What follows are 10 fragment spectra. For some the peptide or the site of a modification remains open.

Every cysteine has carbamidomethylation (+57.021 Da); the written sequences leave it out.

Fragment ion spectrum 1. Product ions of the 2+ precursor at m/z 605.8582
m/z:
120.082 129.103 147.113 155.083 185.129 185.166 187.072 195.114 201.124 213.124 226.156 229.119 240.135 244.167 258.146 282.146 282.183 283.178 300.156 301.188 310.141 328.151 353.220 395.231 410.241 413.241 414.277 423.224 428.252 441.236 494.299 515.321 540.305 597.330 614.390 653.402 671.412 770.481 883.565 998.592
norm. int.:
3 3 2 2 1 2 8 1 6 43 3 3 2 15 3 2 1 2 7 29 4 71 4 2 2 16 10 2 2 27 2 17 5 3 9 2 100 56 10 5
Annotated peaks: y1-H2O (129.103), y1 (147.113), int. GP (155.083), a2 (185.129), int. AD (187.072), b2-H2O (195.114), int. VT (201.124), b2 (213.124), y2-H2O (226.156), int. DL (229.119), int. GVT-H2O (240.135), y2 (244.167), int. GVT (258.146), y3-H2O (283.178), a3 (300.156), y3 (301.188), b3-H2O (310.141), b3 (328.151), a4 (413.241), y4 (414.277), b4-H2O (423.224), b4 (441.236), y5 (515.321), b5 (540.305), b6 (597.330), y6 (614.390), y7-H2O (653.402), y7 (671.412), y8 (770.481), y9 (883.565), y10 (998.592)
Candidates:
1. (fo)-LADLVGVTLGPK | moderate, 80%

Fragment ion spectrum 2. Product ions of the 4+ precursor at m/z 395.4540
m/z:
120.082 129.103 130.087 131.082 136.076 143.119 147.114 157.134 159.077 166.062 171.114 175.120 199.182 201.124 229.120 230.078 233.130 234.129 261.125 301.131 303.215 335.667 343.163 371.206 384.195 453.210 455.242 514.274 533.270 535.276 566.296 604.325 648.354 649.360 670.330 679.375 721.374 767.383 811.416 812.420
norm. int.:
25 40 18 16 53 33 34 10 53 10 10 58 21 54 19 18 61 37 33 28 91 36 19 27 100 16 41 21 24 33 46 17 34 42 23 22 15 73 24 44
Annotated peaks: y1 (175.120), int. DGG (230.078), y2 (303.215), y5++ (335.667), int. LDGG (343.163), y6++ (384.195), b6-H2O (453.210), y4 (533.270), b7-H2O (566.296), y5 (670.330), y6 (767.383), b9 (812.420)
Candidates:
1. GALDGGLDIPHS(fo)DKR | low, 40%

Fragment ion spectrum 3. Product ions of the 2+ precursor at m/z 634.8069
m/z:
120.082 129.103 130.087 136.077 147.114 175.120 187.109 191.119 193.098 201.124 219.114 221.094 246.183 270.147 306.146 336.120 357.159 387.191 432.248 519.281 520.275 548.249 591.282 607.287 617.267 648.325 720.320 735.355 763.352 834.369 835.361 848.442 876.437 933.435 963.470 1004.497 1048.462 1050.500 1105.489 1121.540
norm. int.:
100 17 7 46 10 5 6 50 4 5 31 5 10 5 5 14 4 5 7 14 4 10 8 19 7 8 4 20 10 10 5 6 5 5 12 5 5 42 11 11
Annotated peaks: imm. F (120.082), y1-H2O (129.103), y1-NH3 (130.087), y1 (147.114), a2 (191.119), int. LS (201.124), b2 (219.114), y2 (246.183), b3 (306.146), int. ASS(fo)L (387.191), y4 (432.248), y5 (519.281), y6 (648.325), y7 (735.355), y8 (848.442), y9 (963.470), y10 (1050.500), y11 (1121.540)
Candidates:
1. FASS(fo)LSESGEVK | moderate, 70%
2. FASSLS(fo)ESGEVK | very low, 15%
The site of the modification is ambiguous.

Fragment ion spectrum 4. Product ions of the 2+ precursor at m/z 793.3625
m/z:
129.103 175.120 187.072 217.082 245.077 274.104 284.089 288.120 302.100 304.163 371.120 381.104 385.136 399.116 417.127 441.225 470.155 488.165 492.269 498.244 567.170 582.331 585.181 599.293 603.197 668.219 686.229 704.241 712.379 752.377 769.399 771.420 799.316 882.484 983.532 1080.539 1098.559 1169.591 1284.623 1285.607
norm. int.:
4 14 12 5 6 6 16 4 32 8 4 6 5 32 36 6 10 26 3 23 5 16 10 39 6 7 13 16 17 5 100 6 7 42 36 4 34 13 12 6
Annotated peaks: y1 (175.120), int. GE (187.072), int. DT (217.082), int. ED (245.077), a3 (274.104), b3-H2O (284.089), int. ADT (288.120), b3 (302.100), y2 (304.163), b4-H2O (399.116), b4 (417.127), y3 (441.225), b5-H2O (470.155), b5 (488.165), y9++ (492.269), y4 (498.244), b6-H2O (585.181), y5 (599.293), b6 (603.197), b7-H2O (686.229), b7 (704.241), y6 (712.379), y7-NH3 (752.377), y7 (769.399), b8-H2O (799.316), y8 (882.484), y9 (983.532), y10-H2O (1080.539), y10 (1098.559), y11 (1169.591), y12 (1284.623)
Candidates:
1. (fo)-SGEDADTLGLTGHER | moderate, 65%
2. S(fo)GEDADTLGLTGHER | very low, 25%
The site of the modification is ambiguous.

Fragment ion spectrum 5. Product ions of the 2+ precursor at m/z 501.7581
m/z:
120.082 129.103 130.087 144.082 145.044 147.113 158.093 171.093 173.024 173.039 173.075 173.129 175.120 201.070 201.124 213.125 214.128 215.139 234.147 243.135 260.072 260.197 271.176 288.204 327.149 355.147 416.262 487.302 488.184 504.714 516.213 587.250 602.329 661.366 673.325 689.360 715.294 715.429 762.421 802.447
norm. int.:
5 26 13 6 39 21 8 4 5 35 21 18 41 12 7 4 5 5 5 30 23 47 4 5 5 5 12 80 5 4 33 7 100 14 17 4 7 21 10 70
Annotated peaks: no assignments
Candidates: unknown

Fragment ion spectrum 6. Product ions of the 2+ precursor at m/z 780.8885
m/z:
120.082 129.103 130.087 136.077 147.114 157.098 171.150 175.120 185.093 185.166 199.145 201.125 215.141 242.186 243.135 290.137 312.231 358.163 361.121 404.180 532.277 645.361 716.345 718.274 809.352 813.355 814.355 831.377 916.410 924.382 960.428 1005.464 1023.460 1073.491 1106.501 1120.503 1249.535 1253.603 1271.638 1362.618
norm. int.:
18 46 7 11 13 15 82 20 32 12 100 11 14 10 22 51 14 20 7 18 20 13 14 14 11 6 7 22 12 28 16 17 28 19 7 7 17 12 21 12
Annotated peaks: int. PS-CO (157.098), a2 (171.150), int. PS (185.093), b2 (199.145), int. IE-CO (215.141), int. LK (242.186), int. IE (243.135), y3 (290.137), b3 (312.231), int. IED (358.163), int. CGE(me) (361.121), y4 (404.180), y5 (532.277), y6 (645.361), b8 (916.410), y9 (1005.464), y10 (1120.503), y11 (1249.535), b11 (1271.638), y12 (1362.618)
Candidates:
1. VVIEDCGE(me)LKNPSS | high, 85%

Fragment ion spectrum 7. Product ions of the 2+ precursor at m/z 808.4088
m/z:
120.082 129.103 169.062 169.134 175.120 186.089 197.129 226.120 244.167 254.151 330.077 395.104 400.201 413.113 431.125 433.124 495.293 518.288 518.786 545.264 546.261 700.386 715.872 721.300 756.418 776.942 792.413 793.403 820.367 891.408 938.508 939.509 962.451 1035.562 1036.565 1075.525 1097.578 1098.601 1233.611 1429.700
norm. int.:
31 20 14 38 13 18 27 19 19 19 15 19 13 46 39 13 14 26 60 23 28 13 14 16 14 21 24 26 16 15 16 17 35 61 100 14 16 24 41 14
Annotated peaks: y1-H2O (129.103), b2-NH3 (169.062), b2 (186.089), y6 (721.300), y7 (820.367), y8 (891.408), y9 (962.451), y10 (1075.525), y12 (1233.611), y14 (1429.700)
Candidates:
1. GQPVGTIAAVDNSEEK selected as M+1 | high, 90%

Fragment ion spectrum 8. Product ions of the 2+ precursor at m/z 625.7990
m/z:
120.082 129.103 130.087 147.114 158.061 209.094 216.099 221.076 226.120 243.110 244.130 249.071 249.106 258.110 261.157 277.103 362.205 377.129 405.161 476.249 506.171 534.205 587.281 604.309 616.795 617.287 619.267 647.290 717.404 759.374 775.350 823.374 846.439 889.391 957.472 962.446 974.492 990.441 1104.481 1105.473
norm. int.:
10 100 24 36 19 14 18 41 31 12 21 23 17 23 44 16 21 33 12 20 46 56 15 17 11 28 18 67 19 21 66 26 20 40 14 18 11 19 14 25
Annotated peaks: no assignments
Candidates: unidentified

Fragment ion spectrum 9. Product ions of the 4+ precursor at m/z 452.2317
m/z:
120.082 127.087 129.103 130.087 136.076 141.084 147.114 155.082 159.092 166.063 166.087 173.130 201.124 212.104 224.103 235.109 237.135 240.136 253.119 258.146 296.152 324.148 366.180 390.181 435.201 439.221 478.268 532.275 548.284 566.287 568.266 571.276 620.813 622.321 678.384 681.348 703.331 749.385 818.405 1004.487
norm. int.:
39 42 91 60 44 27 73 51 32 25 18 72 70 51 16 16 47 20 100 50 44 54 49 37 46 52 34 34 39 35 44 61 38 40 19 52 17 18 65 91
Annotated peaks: a2 (127.087), y1-H2O (129.103), y1-NH3 (130.087), imm. Y (136.076), y1 (147.114), b2 (155.082), imm. W (159.092), int. SI-CO (173.130), int. SI (201.124), b3 (212.104), int. VH (237.135), y2-H2O (258.146), int. HW-CO (296.152), int. HW (324.148), b5 (366.180), b6-H2O (435.201), y3 (439.221), y13+++ (532.275), b7-H2O (548.284), y4 (568.266), y8++ (571.276), y9++ (620.813), y5 (681.348), y12++ (749.385), y6 (818.405), y7 (1004.487)
Candidates:
1. PGGPGSIVHWHLEYEK | very high, 99%

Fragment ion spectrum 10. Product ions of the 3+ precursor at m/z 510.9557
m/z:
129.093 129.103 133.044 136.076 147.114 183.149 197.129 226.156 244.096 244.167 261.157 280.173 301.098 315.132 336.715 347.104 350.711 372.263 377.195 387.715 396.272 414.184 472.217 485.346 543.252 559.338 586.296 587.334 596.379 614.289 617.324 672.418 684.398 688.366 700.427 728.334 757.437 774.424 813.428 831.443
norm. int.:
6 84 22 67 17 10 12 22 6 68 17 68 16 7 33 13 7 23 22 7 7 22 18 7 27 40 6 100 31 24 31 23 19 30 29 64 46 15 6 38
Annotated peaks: y1-H2O (129.103), imm. C(cam) (133.044), imm. Y (136.076), y1 (147.114), y2-H2O (226.156), y2 (244.167), int. GCT(fo) (347.104), b6++ (350.711), y3 (372.263), b3 (377.195), y6++ (387.715), y4 (485.346), a5 (559.338), b5 (587.334), y5-H2O (596.379), y12++ (684.398), b7 (757.437), y6 (774.424), y7-H2O (813.428), y7 (831.443)
Candidates:
1. YGRPLLGCT(fo)IKPK | high, 90%

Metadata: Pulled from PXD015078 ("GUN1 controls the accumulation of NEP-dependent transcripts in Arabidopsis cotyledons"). This one is from Arabidopsis thaliana. Digestion protease: trypsin. The instrument used was Q Exactive.